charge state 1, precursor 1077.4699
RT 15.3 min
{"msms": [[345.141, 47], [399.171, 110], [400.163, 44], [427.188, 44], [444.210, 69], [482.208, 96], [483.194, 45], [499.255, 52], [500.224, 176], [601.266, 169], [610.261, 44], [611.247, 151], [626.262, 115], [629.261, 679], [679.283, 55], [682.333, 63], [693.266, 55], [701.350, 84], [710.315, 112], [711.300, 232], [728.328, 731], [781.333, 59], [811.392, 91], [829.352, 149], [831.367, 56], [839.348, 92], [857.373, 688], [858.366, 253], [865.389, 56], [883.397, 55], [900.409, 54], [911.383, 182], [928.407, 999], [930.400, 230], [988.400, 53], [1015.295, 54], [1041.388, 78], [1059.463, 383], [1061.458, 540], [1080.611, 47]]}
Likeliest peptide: FHNTEVEAM (firm, 99%)
Chemical formula: C46H68N12O16S | Share of listed intensity explained: 76% | Backbone bonds with an ion: 7 of 8 | Protein: RNA polymerase-associated protein CTR9 homolog (CTR9, Q6PD62) | Organism: Homo sapiens | Precursor neutral mass: 1076.463 Da
Peak assignments: 679.283 y6 | 930.400 y8 | 399.171 b3 | 500.224 b4 | 629.261 b5 | 728.328 b6 | 857.373 b7 | 928.407 b8 | 482.208 b4-H2O | 483.194 b4-NH3 | 611.247 b5-H2O | 710.315 b6-H2O | 711.300 b6-NH3 | 839.348 b7-H2O | 911.383 b8-NH3 | 601.266 a5 | 900.409 a8 | 1059.463 precursor-H2O | 345.141 internal-NTE | 444.210 internal-NTEV | 858.366 b7 isotope

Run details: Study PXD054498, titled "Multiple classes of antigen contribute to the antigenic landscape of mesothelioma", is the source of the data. The specimen is from Homo sapiens. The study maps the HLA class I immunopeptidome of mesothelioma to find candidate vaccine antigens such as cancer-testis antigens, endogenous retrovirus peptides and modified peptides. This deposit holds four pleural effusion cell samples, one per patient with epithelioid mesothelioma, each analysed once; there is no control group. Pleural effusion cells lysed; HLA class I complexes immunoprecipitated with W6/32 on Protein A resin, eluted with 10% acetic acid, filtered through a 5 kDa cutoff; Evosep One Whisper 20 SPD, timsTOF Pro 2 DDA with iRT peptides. Experimental condition: material: pleural effusion cells; clinical group: epithelioid malignant pleural mesothelioma; extract: HLA class I peptides (W6/32 immunoprecipitation). Digestion enzyme: none used. Mass spectrometer: Bruker Daltonics timsTOF series.